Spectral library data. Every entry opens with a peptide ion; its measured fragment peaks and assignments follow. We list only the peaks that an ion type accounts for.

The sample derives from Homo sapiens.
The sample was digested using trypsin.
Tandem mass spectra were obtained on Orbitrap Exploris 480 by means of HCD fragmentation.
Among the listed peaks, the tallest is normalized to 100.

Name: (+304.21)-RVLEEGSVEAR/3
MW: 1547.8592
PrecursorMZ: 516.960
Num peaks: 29
112.09 20 immonium R-NH3
158.09 33 y1-NH3
175.12 85 y1
229.13 19 y2-NH3
231.16 13 b1 2+
246.16 100 y2
305.21 6 intact tag
375.20 9 y3
401.76 6 b4 2+
466.28 6 b5 2+
474.27 6 y4
494.79 5 b6 2+
529.30 6 b7-H2O 2+
538.31 30 b7 2+
543.36 30 b2-NH3
561.30 7 y5
587.84 14 b8 2+
618.32 37 y6
652.36 22 b9 2+
656.44 13 b3-NH3
729.35 7 y7-H2O
747.36 29 y7
785.48 7 b4-NH3
858.40 8 y8-H2O
876.41 27 y8
989.49 22 y9
1047.62 5 a7
1075.61 8 b7
1088.56 27 y10
Chance of being right: 0.99

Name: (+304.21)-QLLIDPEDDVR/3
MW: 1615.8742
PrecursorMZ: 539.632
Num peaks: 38
112.09 2 immonium R-NH3
158.09 5 y1-NH3
175.12 26 y1
185.09 4 internal-DP-CO
199.11 7 internal-PE-CO
199.18 5 internal-LL-CO
201.12 3 internal-ID-CO
213.09 2 internal-DP
227.10 6 internal-PE
227.18 2 internal-LL
229.12 3 internal-ID
257.16 5 y2-NH3
274.19 83 y2
305.21 6 intact tag
342.13 5 internal-DPE
360.10 1 internal-EDD
365.67 9 y6 2+
371.20 1 y3-H2O
389.21 11 y3
405.28 10 a1
433.27 100 b1
457.16 13 internal-DPED
487.21 2 y4-NH3
504.24 10 y4
518.36 15 a2
546.36 95 b2
556.22 2 internal-PEDDV
615.27 3 y5-H2O
631.45 6 a3
633.28 15 y5
659.44 37 b3
712.33 2 y6-H2O
713.31 3 y6-NH3
730.34 67 y6
772.52 2 b4
845.36 8 y7
887.55 3 b5
958.45 4 y8
Chance of being right: 0.99

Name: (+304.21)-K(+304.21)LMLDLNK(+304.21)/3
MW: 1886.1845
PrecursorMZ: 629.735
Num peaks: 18
305.21 92 intact tag
369.26 44 b1 2+
425.80 41 b2 2+
451.32 94 y1
491.32 54 b3 2+
547.87 14 b4 2+
565.36 71 y2
605.38 100 b5 2+
678.45 81 y3
718.94 13 b7 2+
737.52 25 b1
793.47 46 y4
850.60 14 b2
906.55 30 y5
981.64 12 b3
1037.60 25 y6
1150.68 29 y7
1209.75 38 b5
Chance of being right: 0.99

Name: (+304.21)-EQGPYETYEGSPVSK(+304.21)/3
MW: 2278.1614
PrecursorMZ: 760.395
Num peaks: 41
136.08 77 immonium Y
155.08 3 internal-GP
157.10 3 internal-SP-CO
167.08 3 internal-SP-H2O
169.13 42 internal-PV-CO
185.09 6 internal-SP
197.13 15 internal-PV
233.13 12 internal-PY-CO
237.12 15 internal-TY-CO
261.12 5 internal-PY
265.12 13 internal-TY
284.16 4 internal-SPV
293.11 13 internal-YE
305.21 10 intact tag
350.13 4 internal-YEG
367.74 14 y4 2+
390.17 8 internal-PYE
406.26 3 a1
434.26 29 b1
447.19 3 internal-GPYE
451.32 26 y1
534.32 4 a2
538.35 100 y2
544.30 5 b2-H2O
562.31 34 b2
601.33 9 b3-H2O
602.31 5 b3-NH3
619.34 78 b3
637.42 24 y3
716.39 4 b4
734.47 69 y4
821.50 6 y5
851.46 13 a5
860.52 4 y6-H2O
878.52 13 y6
879.45 32 b5
980.50 5 a6
1007.57 5 y7
1008.49 28 b6
1091.53 24 b7-H2O
1109.54 16 b7
Chance of being right: 0.99

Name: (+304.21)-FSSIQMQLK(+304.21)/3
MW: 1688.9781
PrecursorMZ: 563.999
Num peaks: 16
120.08 12 immonium F
305.21 31 intact tag
451.32 100 y1
452.28 3 b1
521.30 2 b2-H2O
539.31 11 b2
546.39 7 y2-H2O
598.35 2 a3
608.34 12 b3-H2O
626.35 19 b3
675.44 4 y3-NH3
692.46 4 y3
711.43 2 a4
721.42 2 b4-H2O
739.43 7 b4
867.49 5 b5
Chance of being right: 0.99